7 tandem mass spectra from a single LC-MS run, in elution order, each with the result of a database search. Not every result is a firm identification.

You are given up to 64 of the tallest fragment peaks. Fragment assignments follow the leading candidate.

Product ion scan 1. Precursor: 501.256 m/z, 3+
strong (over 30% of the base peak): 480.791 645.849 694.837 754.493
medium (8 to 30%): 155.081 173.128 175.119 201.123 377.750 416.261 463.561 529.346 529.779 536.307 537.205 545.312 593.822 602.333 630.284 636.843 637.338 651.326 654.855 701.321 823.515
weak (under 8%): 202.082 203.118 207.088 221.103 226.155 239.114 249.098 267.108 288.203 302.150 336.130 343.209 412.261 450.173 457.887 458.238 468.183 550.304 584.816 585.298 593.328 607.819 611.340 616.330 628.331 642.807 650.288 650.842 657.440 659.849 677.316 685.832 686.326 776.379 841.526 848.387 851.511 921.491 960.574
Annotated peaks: 175.119 y1 +R | 288.203 y2 +I | 416.261 y3 +Q | 529.346 y4 +L | 657.440 y5 +K | 754.493 y6 +P | 377.750 y6^2 | 921.491 y7 +S(+79.97) | 529.779 y8^2 +H | 651.326 y10^2 +NE | 694.837 y11^2 +S | 463.561 y11^3 | 201.123 b2 +IS | 823.515 y7-H3PO4 | 412.261 y7-H3PO4^2 | 960.574 y8-H3PO4 | 480.791 y8-H3PO4^2 | 545.312 y9-H3PO4^2 | 585.298 y9-H2O^2 | 602.333 y10-H3PO4^2 | 642.807 y10-NH3^2 | 645.849 y11-H3PO4^2 | 685.832 y11-H2O^2 | 686.326 y11-NH3^2 | 650.288 b6-H3PO4 | 173.128 a2 | 202.082 int. SN | 226.155 int. PK | 239.114 int. EH-CO | 249.098 int. EH-H2O | 267.108 int. EH | 468.183 int. SNEH
Candidate: ISNEHS(+79.97)PKLQIR
Estimated confidence: firm, 99%
Could also be: none

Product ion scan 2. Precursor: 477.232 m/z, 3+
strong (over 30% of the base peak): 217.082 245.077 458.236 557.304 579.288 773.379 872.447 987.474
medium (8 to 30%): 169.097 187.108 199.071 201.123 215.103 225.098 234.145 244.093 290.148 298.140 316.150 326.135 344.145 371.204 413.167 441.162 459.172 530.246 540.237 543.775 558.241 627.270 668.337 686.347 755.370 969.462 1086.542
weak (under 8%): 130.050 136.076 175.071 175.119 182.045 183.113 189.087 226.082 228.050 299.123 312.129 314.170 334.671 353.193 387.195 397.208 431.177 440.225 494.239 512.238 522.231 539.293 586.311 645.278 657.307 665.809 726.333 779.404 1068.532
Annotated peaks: 234.145 y2 +SK | 371.204 y3 +H | 458.236 y4 +S | 557.304 y5 +V | 686.347 y6 +E | 773.379 y7 +S | 387.195 y7^2 | 872.447 y8 +V | 987.474 y9 +D | 494.239 y9^2 | 1086.542 y10 +V | 543.775 y10^2 | 665.809 y12^2 +N(+0.98)E | 215.103 b2 +VN(+0.98) | 344.145 b3 +E | 558.241 b5 +VD | 657.307 b6 +V | 353.193 y3-H2O | 440.225 y4-H2O | 539.293 y5-H2O | 668.337 y6-H2O | 334.671 y6-H2O^2 | 755.370 y7-H2O | 969.462 y9-H2O | 1068.532 y10-H2O | 326.135 b3-H2O | 726.333 b7-H2O | 187.108 a2 | 316.150 a3 | 530.246 a5 | 189.087 int. SE-CO | 199.071 int. SE-H2O | 217.082 int. SE | 225.098 int. SH | 245.077 int. N(+0.98)E | 312.129 int. SHS | 314.170 int. VDV | 431.177 int. DVSE | 459.172 int. N(+0.98)EVD
Candidate: VN(+0.98)EVDVSEVSHSK
Estimated confidence: firm, 99%
Could also be: none

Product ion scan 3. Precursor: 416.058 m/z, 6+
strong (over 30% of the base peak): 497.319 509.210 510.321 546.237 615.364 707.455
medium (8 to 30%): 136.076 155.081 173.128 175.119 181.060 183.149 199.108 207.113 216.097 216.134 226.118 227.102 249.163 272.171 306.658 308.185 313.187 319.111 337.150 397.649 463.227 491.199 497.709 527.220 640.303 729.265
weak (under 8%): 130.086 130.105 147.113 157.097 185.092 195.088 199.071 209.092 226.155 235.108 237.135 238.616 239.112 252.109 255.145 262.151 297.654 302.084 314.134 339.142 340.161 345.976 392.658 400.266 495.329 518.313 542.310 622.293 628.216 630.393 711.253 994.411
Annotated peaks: 175.119 y1 +R | 272.171 y2 +P | 400.266 y3 +K | 497.319 y4 +P | 249.163 y4^2 | 707.455 y6 +PI | 510.321 y9^2 +PSK | 542.310 y14^3 | 252.109 b3 +GGH | 339.142 b4 +S | 527.220 b6 +ST | 640.303 b7 +L | 255.145 y2-NH3 | 509.210 b6-H2O | 622.293 b7-H2O | 313.187 int. KPS | 314.134 int. PES
Candidate: GGHSSTLPESFENKPSKPIPKPR as its M+1 isotope
Estimated confidence: firm, 99%
Could also be: none

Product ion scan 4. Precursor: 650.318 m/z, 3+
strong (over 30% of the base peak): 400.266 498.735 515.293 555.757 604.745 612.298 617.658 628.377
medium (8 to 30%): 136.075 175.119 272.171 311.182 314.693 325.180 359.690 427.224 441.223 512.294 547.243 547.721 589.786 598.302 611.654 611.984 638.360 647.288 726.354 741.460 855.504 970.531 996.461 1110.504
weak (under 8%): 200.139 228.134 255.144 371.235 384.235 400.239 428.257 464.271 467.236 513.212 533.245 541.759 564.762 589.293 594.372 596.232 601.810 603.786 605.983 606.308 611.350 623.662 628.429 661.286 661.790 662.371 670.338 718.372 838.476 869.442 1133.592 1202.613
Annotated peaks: 175.119 y1 +R | 272.171 y2 +P | 400.266 y3 +K | 515.293 y4 +D | 628.377 y5 +L | 314.693 y5^2 | 741.460 y6 +I | 371.235 y6^2 | 855.504 y7 +N | 428.257 y7^2 | 970.531 y8 +D | 1133.592 y9 +Y | 228.134 b2 +IN | 384.235 b3 +R | 512.294 b4 +Q | 325.180 b5^2 +H | 547.721 b8^2 +S(+79.97)YD | 604.745 b9^2 +N | 661.286 b10^2 +I | 255.144 y2-NH3 | 611.350 y5-NH3 | 838.476 y7-NH3 | 1202.613 y10-H3PO4 | 601.810 y10-H3PO4^2 | 670.338 y11-H3PO4^2 | 869.442 y14-H3PO4^2 | 718.372 b6-H3PO4 | 359.690 b6-H3PO4^2 | 441.223 b7-H3PO4^2 | 996.461 b8-H3PO4 | 498.735 b8-H3PO4^2 | 1110.504 b9-H3PO4 | 555.757 b9-H3PO4^2 | 596.232 b9-NH3^2 | 612.298 b10-H3PO4^2 | 726.354 b12-H3PO4^2 | 200.139 a2 | 617.658 prec-H3PO4^3 | 136.075 immonium Y | 661.790 b10^2 13C
Candidate: INRQHS(+79.97)YDNILDKPR
Estimated confidence: firm, 99%
Could also be: none

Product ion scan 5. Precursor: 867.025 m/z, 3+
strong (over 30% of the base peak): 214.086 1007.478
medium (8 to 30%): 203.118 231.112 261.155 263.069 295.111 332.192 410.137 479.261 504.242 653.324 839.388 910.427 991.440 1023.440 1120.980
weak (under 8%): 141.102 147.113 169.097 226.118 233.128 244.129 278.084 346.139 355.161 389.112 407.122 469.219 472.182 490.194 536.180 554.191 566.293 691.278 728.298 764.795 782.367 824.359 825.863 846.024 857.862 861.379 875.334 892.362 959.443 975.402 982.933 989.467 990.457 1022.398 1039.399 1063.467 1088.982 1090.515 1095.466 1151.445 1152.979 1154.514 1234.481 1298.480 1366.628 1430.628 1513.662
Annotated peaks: 147.113 y1 +K | 261.155 y2 +N | 332.192 y3 +A | 479.261 y4 +F | 566.293 y5 +S | 653.324 y6 +S | 782.367 y7 +E | 839.388 y8 +G | 910.427 y9 +A | 1007.478 y10 +P | 504.242 y10^2 | 857.862 y15^2 | 1023.440 y18^2 +PYA | 1095.466 y20^2 +GS | 1152.979 y21^2 +D | 295.111 b2 +FM(+15.99) | 410.137 b3 +D | 554.191 b5 +GS | 1022.398 b9 | 244.129 y2-NH3 | 989.467 y10-H2O | 990.457 y10-NH3 | 231.112 b2-CH4SO | 346.139 b3-CH4SO | 490.194 b5-CH4SO | 536.180 b5-H2O | 141.102 int. PA-CO | 169.097 int. PA | 226.118 int. PAG | 263.069 int. M(+15.99)D | 355.161 int. PAGE | 407.122 int. M(+15.99)DGS | 469.219 int. PYAH
Candidate: FM(+15.99)DGSPYAHM(+31.99)FEMPAGESSFANK
Estimated confidence: tentative, 55%
Could also be: FM(+15.99)DGSPYAHMFEM(+31.99)PAGESSFANK, speculative, 35%
Positional isomers that this scan does not fully resolve.

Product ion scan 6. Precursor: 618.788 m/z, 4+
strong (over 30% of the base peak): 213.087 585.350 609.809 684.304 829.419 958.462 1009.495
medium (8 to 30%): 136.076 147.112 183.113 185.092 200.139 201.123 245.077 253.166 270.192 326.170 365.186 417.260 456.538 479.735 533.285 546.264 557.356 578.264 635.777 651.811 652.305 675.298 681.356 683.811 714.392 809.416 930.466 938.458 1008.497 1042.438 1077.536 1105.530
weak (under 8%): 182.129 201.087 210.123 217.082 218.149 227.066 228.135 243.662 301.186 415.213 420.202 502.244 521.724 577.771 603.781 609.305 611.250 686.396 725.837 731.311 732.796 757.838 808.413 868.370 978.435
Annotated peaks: 147.112 y1 +K | 218.149 y2 +A | 365.186 y3 +M(+15.99) | 502.244 y4 +H | 731.311 y6 +NN(+0.98) | 868.370 y7 +H | 1042.438 y9 +SS | 521.724 y9^2 | 578.264 y10^2 +L | 635.777 y11^2 +D | 684.304 y12^2 +P | 456.538 y12^3 | 757.838 y13^2 +F | 270.192 b2 +LR | 417.260 b3 +F | 585.350 b5 +PA | 714.392 b6 +E | 829.419 b7 +D | 415.213 b7^2 | 958.462 b8 +E | 479.735 b8^2 | 1105.530 b9 +F | 200.139 y2-H2O | 201.123 y2-NH3 | 301.186 y3-CH4SO | 978.435 y9-CH4SO | 546.264 y10-CH4SO^2 | 603.781 y11-CH4SO^2 | 652.305 y12-CH4SO^2 | 675.298 y12-H2O^2 | 725.837 y13-CH4SO^2 | 253.166 b2-NH3 | 557.356 a5 | 686.396 a6 | 930.466 a8 | 1077.536 a9 | 185.092 int. PD-CO | 201.087 int. AE | 213.087 int. PD | 217.082 int. ED-CO | 227.066 int. ED-H2O | 245.077 int. ED | 326.170 int. PDL
Candidate: LRFPAEDEFPDLSSHNN(+0.98)HM(+15.99)AK
Estimated confidence: tentative, 55%
Could also be: LRFPAEDEFPDLSSHN(+0.98)NHM(+15.99)AK, tentative, 45%
Positional isomers that this scan does not fully resolve.

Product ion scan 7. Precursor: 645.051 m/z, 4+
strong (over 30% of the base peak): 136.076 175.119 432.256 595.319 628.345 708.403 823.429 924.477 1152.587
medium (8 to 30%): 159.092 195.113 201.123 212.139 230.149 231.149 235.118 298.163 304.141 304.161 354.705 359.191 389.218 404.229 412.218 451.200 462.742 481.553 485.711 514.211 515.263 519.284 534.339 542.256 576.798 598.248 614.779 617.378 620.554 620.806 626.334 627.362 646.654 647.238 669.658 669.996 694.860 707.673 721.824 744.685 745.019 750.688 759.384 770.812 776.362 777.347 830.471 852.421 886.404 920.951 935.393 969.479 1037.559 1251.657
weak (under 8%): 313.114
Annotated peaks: 175.119 y1 +R | 304.161 y2 +E | 432.256 y3 +K | 595.319 y4 +Y | 298.163 y4^2 | 708.403 y5 +I | 354.705 y5^2 | 823.429 y6 +D | 412.218 y6^2 | 924.477 y7 +T | 462.742 y7^2 | 1037.559 y8 +L | 519.284 y8^2 | 1152.587 y9 +D | 576.798 y9^2 | 1251.657 y10 +V | 626.334 y10^2 | 694.860 y11^2 +H | 759.384 y12^2 +E | 852.421 y13^2 +W | 920.951 y14^2 +H | 969.479 y15^2 +P | 646.654 y15^3 | 230.149 b2 +TK | 359.191 b3 +E | 770.812 b12^2 | 514.211 b12^3 | 935.393 b15^2 +LTD | 212.139 b2-H2O | 542.256 b5-H3PO4 | 776.362 b7-H3PO4 | 614.779 b10-H3PO4^2 | 721.824 b12-H3PO4^2 | 886.404 b15-H3PO4^2 | 620.554 prec-H3PO4^4 | 235.118 int. PH | 136.076 immonium Y | 159.092 immonium W | 620.806 prec-H3PO4^4 13C
Candidate: TKENS(+79.97)PHWEHVDLTDIYKER
Estimated confidence: good, 95%
Could also be: none

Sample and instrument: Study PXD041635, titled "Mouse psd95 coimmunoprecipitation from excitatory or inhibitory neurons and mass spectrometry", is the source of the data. Species of origin: Mus musculus. Sample details: genotype: PSD95-GFP knock-in, Cre in vGAT inhibitory neurons; neuron type: inhibitory; extract: GFP nanobody pull-down of PSD95 complexes. The protease here was trypsin. Instrument used: LTQ. Fragmentation used: HCD.